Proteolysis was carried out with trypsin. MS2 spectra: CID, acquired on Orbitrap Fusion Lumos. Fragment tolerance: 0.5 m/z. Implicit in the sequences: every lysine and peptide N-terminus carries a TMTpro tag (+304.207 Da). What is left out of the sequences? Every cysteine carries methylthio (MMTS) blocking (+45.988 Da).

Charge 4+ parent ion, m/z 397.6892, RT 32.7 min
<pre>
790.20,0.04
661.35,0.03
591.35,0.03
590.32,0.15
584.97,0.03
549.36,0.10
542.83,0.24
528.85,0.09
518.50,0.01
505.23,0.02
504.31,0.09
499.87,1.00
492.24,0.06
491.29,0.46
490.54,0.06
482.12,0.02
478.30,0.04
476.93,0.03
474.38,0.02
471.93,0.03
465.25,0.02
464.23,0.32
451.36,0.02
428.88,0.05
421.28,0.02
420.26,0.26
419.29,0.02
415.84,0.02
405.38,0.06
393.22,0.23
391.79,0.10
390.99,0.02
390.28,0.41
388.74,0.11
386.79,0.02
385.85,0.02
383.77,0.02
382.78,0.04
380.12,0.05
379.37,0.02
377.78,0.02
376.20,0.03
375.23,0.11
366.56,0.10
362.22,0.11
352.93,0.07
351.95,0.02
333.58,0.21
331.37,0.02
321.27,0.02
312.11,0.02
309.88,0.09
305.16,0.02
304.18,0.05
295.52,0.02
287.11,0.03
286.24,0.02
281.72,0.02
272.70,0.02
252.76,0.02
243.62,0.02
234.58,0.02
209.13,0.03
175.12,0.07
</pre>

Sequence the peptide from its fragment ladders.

The neutral mass calculated from the precursor m/z 397.6892 and charge 4+ is 1586.728 Da.

y ions: C-terminus first, starting mass water plus a proton (19.018):
y1 175.12: +156.10 = R
y2 304.18: +129.06 = E
y3 375.23: +71.05 = A
y4 504.31: +129.08 = E
From: last y ion; to: whole peptide (MH+); difference: 1083.42 = an unassigned stretch

b series | from N-terminus | start H+ (1.007):
b1 420.26: +419.25 = D with the terminal +304.21
b2 491.29: +71.03 = A
b3 590.32: +99.03 = V
b4 661.35: +71.03 = A

From b 661.35, y 504.31 and the neutral mass: 423.08 = an unassigned stretch

Combined: DAVA<423.08>EAER. These steps give only the mass of each gap.

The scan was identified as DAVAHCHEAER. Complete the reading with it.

423.08 = HC[+45.9877]H (calculated 423.115)
Calculated mass 1586.725 Da; observed 1586.728 Da.

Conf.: 99%
Matched peaks:
ion	m/z
y1 +R	175.12
y2 +E	304.18
y3 +A	375.23
y4 +E	504.31
y7++ +HCH	464.23
y7+++	309.88
y8++ +A	499.87
y8+++	333.58
y9++ +V	549.36
y9+++	366.56
y10++ +A	584.97
y10+++	390.28
b1 +D	420.26
b2 +A	491.29
b3 +V	590.32
b4 +A	661.35
b7++ +HCH	542.83
b7+++	362.22
y2-NH3	287.11
precursor-H2O++++	393.22
y3 13C	376.20
b1 13C	421.28
b2 13C	492.24
y4 13C	505.23
b3 13C	591.35